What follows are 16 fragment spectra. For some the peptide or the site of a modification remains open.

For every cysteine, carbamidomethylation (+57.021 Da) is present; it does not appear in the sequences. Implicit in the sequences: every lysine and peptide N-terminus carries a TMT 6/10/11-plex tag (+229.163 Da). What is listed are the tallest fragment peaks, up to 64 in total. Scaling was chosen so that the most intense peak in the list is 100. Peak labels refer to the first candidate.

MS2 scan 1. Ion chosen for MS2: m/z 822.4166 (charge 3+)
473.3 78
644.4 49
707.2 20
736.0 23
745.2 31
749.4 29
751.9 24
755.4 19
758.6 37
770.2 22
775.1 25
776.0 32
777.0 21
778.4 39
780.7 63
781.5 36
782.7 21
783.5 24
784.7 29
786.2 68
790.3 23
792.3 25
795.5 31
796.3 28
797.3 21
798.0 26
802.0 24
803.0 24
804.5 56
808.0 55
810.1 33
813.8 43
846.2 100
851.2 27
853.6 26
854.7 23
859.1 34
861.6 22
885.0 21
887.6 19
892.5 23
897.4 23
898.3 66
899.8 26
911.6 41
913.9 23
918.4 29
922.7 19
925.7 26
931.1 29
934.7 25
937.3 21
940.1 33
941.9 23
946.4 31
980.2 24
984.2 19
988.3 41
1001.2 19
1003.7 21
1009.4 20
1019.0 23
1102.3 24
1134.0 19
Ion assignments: no ion series assigned
Likeliest peptide: unknown
Precursor neutral mass: 2464.228 Da

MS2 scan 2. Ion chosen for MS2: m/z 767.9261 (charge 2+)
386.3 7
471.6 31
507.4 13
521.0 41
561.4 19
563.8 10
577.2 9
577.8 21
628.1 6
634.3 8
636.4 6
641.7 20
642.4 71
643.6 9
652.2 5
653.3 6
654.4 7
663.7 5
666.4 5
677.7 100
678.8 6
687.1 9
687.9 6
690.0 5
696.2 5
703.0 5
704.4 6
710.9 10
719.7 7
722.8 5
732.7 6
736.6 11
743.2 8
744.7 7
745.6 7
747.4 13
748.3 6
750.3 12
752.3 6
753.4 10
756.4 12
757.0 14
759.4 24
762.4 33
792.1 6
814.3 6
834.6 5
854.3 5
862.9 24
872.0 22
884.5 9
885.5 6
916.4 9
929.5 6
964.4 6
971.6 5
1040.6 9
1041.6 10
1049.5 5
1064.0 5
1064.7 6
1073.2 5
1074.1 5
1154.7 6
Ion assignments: no ion series assigned
Likeliest peptide: unknown
Precursor neutral mass: 1533.838 Da

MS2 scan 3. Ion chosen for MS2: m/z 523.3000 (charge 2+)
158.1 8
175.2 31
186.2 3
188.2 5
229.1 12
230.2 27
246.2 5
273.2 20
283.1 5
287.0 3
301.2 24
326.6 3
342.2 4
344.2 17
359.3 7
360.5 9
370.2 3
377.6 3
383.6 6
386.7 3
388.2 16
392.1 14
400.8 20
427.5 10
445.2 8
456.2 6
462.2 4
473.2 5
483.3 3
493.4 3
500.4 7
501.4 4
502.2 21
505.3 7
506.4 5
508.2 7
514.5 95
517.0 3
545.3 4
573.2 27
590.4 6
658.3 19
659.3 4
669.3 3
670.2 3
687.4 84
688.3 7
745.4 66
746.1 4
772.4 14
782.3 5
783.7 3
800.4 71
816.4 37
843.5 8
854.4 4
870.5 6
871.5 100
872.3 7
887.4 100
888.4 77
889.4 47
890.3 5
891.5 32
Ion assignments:
mz,ion
175.2,y1
246.2,y2
359.3,y3
301.2,y7^2
658.3,y8
388.2,b2
445.2,b3
502.2,b4
687.4,b7
800.4,b8
871.5,b9
158.1,y1-NH3
229.1,y2-NH3
342.2,y3-NH3
370.2,b2-H2O
669.3,b7-H2O
843.5,a9
514.5,parent-H2O^2
688.3,b7 13C
872.3,b9 13C
Likeliest peptide: GTGGGGALAR
Confidence in the match: 90%
Formula: C40[13C]4H77N14[15N]O14 | Monoisotopic mass: 1044.5879 Da | Matched intensity: 45% | Backbone bonds with an ion: 6 of 9 | Precursor neutral mass: 1044.585 Da

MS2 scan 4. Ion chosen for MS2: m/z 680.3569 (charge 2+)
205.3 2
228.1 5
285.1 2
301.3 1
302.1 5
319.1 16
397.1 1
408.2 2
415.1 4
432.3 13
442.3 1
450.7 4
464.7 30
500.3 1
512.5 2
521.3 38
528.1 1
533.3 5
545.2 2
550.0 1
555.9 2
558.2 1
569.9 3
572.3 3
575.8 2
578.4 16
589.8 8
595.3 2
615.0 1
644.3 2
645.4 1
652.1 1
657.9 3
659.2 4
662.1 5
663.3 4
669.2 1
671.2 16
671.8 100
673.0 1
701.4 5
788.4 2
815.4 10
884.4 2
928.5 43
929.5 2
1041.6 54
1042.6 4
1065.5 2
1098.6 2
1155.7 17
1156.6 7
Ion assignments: no ion series assigned
Likeliest peptide: no peptide assigned
Precursor neutral mass: 1358.699 Da

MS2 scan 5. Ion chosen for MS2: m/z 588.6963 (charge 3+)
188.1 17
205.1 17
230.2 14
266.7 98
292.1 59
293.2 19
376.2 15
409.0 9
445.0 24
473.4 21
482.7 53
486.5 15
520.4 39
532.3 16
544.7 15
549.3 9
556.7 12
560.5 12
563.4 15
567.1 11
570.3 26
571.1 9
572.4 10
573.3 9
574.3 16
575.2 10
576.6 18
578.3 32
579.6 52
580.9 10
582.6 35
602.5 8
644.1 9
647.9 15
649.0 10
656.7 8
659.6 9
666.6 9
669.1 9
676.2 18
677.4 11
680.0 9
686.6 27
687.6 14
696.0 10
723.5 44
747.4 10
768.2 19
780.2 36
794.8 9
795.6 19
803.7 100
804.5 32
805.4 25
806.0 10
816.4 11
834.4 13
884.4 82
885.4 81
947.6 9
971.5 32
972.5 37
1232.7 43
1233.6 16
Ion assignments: no ion series assigned
Likeliest peptide: unknown
Precursor neutral mass: 1763.067 Da

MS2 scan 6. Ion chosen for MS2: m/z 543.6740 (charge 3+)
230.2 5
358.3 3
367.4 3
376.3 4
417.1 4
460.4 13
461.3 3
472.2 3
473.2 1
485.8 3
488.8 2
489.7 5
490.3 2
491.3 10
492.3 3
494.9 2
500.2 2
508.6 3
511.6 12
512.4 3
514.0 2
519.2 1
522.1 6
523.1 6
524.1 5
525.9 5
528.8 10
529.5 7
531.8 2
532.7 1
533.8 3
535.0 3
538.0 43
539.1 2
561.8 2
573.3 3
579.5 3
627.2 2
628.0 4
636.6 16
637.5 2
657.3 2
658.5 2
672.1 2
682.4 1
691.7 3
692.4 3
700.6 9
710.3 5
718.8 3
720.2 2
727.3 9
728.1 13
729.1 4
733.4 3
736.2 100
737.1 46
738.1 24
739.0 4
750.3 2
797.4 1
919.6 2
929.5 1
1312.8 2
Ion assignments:
mz,ion
376.3,y1
733.4,y2
367.4,y2^2
919.6,y4
460.4,y4^2
528.8,y5^2
579.5,y6^2
636.6,y7^2
472.2,b2
573.3,b3
710.3,b4
797.4,b5
692.4,b4-H2O
538.0,parent-H2O^3
Likeliest peptide: QNTHSVKK
Confidence in the match: 90%
Formula: C63[13C]12H128N17[15N]3O19 | Monoisotopic mass: 1627.9978 Da | Matched intensity: 24% | Backbone bonds with an ion: 7 of 7 | Precursor neutral mass: 1628.000 Da

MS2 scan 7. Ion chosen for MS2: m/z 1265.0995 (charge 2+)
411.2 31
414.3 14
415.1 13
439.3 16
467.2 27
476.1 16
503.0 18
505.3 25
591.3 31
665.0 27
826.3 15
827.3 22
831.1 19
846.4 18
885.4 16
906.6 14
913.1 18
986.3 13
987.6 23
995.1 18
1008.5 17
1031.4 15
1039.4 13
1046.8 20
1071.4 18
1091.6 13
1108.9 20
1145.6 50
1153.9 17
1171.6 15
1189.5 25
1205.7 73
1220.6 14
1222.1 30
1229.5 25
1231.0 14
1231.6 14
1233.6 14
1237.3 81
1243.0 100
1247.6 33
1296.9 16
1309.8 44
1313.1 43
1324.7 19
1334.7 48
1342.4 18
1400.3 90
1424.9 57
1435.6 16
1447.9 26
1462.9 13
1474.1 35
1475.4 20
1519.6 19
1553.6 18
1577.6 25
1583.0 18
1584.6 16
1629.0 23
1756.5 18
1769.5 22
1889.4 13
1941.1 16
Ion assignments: no ion series assigned
Likeliest peptide: no confident match
Precursor neutral mass: 2528.184 Da

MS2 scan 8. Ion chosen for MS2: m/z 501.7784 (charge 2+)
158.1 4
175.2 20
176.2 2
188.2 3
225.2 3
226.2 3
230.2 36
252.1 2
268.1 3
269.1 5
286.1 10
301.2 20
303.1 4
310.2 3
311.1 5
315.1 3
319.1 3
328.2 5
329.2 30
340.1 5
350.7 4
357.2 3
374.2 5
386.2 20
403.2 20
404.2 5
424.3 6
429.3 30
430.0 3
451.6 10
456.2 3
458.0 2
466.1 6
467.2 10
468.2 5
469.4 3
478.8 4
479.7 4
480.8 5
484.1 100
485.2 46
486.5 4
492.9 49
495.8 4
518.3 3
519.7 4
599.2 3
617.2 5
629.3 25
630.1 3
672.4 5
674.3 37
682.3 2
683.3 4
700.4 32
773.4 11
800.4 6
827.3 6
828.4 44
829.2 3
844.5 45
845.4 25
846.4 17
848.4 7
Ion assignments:
mz,ion
175.2,y1
303.1,y2
374.2,y3
617.2,y5
674.3,y6
329.2,b1
386.2,b2
629.3,b4
700.4,b5
828.4,b6
158.1,y1-NH3
286.1,y2-NH3
357.2,y3-NH3
599.2,y5-H2O
682.3,b5-H2O
683.3,b5-NH3
301.2,a1
672.4,a5
800.4,a6
492.9,parent-H2O^2
829.2,b6 13C
Likeliest peptide: VGDQAQR
Confidence in the match: 70%
Precursor neutral mass: 1001.542 Da

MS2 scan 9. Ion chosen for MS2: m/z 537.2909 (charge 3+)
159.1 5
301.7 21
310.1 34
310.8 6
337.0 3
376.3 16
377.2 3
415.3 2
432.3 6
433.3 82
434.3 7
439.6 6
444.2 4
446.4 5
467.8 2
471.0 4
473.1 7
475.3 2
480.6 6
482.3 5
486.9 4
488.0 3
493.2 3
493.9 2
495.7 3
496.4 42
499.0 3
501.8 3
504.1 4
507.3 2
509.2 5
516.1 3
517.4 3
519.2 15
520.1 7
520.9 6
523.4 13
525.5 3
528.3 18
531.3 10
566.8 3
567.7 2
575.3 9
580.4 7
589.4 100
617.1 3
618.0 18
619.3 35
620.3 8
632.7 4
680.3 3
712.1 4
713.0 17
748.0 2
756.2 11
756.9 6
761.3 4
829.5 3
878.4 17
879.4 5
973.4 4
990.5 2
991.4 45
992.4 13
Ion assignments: no ion series assigned
Likeliest peptide: no peptide assigned
Precursor neutral mass: 1608.851 Da

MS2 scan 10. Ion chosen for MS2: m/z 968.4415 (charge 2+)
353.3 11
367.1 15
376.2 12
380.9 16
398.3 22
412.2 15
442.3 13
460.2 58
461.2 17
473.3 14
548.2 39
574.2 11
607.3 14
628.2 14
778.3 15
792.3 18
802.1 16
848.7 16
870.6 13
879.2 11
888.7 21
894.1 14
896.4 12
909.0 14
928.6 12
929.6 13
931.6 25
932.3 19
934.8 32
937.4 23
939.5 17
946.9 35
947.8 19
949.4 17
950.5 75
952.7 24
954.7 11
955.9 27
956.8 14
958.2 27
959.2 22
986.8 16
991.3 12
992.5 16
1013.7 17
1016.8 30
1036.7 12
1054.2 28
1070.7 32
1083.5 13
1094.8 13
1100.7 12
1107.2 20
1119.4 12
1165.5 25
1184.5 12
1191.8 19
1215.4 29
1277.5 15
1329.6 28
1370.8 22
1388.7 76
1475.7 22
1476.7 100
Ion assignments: no ion series assigned
Likeliest peptide: no peptide assigned
Precursor neutral mass: 1934.868 Da

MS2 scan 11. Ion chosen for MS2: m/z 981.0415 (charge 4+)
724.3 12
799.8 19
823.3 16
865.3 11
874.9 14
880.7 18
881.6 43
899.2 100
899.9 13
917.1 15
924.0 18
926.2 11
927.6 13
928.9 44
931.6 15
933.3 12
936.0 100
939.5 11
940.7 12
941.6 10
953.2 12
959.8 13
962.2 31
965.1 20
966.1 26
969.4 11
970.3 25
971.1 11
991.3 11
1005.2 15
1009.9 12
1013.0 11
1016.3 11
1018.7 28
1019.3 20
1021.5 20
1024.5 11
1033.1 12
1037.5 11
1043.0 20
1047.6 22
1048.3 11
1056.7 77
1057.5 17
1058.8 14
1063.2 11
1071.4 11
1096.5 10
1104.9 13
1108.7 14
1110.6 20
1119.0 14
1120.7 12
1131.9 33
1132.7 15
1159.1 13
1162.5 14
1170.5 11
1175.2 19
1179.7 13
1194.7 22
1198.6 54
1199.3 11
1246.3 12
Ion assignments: no ion series assigned
Likeliest peptide: unknown
Precursor neutral mass: 3920.137 Da

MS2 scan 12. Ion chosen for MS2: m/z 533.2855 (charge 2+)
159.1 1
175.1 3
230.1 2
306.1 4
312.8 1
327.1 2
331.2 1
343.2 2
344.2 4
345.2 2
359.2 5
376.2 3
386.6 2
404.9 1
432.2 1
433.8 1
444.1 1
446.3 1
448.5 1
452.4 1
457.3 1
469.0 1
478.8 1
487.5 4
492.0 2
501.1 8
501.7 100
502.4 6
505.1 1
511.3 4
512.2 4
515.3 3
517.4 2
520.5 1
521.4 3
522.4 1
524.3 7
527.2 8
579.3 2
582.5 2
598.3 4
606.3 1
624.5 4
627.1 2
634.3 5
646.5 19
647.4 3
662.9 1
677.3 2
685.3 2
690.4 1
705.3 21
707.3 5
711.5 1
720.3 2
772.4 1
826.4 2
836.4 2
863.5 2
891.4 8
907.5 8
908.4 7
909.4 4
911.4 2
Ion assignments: no ion series assigned
Likeliest peptide: unidentified
Precursor neutral mass: 1064.556 Da

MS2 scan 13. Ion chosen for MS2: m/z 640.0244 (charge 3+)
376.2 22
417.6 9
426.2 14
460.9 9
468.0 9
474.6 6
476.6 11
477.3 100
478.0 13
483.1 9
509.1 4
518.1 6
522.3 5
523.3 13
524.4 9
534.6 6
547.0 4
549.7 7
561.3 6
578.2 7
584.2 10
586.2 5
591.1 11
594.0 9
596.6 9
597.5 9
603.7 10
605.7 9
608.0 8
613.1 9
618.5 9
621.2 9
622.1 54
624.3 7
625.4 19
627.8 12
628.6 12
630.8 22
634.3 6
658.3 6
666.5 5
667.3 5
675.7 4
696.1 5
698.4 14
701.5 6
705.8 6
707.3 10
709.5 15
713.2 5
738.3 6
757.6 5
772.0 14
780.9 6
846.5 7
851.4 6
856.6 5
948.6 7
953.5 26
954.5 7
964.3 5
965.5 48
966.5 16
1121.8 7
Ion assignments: no ion series assigned
Likeliest peptide: not identified
Precursor neutral mass: 1917.051 Da

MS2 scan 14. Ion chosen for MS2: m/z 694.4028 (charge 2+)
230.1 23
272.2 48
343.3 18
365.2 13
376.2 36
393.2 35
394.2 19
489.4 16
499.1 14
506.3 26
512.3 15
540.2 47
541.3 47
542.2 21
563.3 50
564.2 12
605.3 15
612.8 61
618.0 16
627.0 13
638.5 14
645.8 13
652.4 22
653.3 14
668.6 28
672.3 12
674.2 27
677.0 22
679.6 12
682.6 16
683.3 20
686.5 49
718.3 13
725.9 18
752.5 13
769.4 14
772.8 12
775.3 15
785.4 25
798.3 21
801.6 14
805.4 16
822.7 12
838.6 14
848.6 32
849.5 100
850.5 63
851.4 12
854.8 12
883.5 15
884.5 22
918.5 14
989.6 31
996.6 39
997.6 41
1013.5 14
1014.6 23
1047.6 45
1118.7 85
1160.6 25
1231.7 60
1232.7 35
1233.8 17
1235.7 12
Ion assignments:
mz,ion
376.2,y1
652.4,y3
848.6,y5
393.2,b1
540.2,b2
883.5,b5
718.3,b4-H2O
365.2,a1
512.3,a2
Likeliest peptide: YFPVFEK
Confidence in the match: 35%
Precursor neutral mass: 1386.791 Da

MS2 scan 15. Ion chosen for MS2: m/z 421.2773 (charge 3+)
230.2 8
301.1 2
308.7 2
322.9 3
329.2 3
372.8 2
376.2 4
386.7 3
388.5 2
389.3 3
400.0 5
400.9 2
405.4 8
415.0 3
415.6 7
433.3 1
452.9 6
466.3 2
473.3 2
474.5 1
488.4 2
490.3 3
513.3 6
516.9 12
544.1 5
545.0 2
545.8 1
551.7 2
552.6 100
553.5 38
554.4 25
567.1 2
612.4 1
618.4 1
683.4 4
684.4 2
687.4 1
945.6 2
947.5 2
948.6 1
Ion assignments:
mz,ion
376.2,y1
490.3,y3
618.4,y5
322.9,b2^2
386.7,b4^2
683.4,b3-H2O
Likeliest peptide: KGGAGGK
Confidence in the match: 70%
Precursor neutral mass: 1260.810 Da

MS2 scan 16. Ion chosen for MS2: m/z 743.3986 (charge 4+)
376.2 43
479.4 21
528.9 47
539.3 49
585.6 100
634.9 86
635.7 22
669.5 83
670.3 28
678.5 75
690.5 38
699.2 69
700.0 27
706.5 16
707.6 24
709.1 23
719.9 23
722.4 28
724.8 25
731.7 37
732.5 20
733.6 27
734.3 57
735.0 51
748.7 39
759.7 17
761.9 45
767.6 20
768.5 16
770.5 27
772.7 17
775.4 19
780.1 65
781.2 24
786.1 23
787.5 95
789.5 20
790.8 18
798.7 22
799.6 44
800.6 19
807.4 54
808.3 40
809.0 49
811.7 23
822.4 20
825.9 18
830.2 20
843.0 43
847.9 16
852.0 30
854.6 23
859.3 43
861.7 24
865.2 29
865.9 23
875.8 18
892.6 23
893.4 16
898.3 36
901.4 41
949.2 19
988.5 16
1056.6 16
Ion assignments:
mz,ion
376.2,y1
539.3,y2
830.2,y4
988.5,y6
852.0,y13^2
901.4,y14^2
1056.6,b9
678.5,b12^2
787.5,b14^2
Likeliest peptide: ISALQSAGVIVSMSPAQLGTCMYK
Confidence in the match: 90%
Formula: C124[13C]8H222N30[15N]2O38S3 | Monoisotopic mass: 2969.5794 Da | Matched intensity: 18% | Backbone bonds with an ion: 9 of 23 | Precursor neutral mass: 2969.565 Da

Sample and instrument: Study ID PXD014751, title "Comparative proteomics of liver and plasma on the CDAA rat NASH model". The sample is from Rattus norvegicus. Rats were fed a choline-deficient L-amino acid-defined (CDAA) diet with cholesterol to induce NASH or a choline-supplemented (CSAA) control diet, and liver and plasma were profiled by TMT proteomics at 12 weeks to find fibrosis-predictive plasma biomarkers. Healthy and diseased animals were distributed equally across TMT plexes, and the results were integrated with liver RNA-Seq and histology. The sample: strain: Han Wistar (RjHan:WI); time: 12 weeks on diet; diet: CDAA and CSAA animals mixed in one TMT plex. Digestion enzyme: trypsin. Fragmentation was carried out by CID, with Orbitrap Fusion Lumos as the instrument. Fragment tolerance: 0.5 m/z.